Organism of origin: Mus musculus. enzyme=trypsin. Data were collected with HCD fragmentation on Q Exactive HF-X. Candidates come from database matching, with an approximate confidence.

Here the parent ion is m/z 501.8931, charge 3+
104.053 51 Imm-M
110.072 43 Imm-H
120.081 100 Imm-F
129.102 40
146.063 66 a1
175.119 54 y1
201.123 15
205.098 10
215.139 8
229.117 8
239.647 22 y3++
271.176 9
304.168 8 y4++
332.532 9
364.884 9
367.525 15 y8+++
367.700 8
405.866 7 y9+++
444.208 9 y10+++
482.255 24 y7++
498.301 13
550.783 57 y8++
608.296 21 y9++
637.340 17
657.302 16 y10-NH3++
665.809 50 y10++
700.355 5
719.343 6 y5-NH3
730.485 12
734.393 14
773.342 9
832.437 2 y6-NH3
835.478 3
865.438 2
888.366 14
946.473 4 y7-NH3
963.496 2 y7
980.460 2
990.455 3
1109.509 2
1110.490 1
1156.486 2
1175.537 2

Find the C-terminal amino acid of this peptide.
Arginine, symbol R.

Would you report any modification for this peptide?
Yes. Modification(s): acetylation on the N-terminus.

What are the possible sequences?
(+42.01)-MDDHNLEEFRR
Probability: 99%
Likely co-fragmented peptide: FGFVDAQKEDMPPEHVR, charge 4, m/z 501.24; its peaks: b2 205.098, y5 637.340, y6 734.393, y7 865.438, y8 980.460, y9 1109.509